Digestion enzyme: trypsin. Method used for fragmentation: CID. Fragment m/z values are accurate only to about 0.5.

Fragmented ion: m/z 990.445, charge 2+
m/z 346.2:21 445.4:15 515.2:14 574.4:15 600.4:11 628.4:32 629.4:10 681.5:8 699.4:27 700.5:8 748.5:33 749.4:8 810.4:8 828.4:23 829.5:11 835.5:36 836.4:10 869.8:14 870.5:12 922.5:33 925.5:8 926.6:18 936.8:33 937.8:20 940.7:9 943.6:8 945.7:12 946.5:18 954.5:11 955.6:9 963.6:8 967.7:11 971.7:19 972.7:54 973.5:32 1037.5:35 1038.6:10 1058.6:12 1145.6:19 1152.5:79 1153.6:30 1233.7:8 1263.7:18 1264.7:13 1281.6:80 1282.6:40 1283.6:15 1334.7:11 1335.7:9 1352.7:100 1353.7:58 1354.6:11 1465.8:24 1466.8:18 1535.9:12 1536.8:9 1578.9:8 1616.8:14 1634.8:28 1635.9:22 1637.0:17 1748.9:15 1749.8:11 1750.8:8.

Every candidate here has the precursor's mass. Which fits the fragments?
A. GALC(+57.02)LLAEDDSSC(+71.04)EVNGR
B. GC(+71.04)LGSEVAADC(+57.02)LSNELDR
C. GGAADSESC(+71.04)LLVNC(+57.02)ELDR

Pick A, GALC(+57.02)LLAEDDSSC(+71.04)EVNGR.

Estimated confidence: 90%
Fragment annotation:
- y_3+, 346.2
- y_4+, 445.4
- b_5+, 515.2
- y_5+, 574.4
- a_6+, 600.4
- b_6+, 628.4
- b_6+ 13C, 629.4
- b_7-H2O+, 681.5
- b_7+, 699.4
- b_7+ 13C, 700.5
- y_6+, 748.5
- y_6+ 13C, 749.4
- b_8-H2O+, 810.4
- b_8+, 828.4
- b_8+ 13C, 829.5
- y_7+, 835.5
- y_7+ 13C, 836.4
- y_8+, 922.5
- b_9-H2O+, 925.5
- y_16++, 926.6
- b_9+, 943.6
- y_9+, 1037.5
- y_9+ 13C, 1038.6
- b_10+, 1058.6
- b_11+, 1145.6
- y_10+, 1152.5
- y_10+ 13C, 1153.6
- y_11-H2O+, 1263.7
- y_11-H2O+ 13C, 1264.7
- y_11+, 1281.6
- y_11+ 13C, 1282.6
- y_12+, 1352.7
- y_12+ 13C, 1353.7
- y_13+, 1465.8
- y_13+ 13C, 1466.8
- y_14+, 1578.9
- b_15-H2O+, 1616.8
- b_15+, 1634.8
- b_15+ 13C, 1635.9
- b_16+, 1748.9
- b_16+ 13C, 1749.8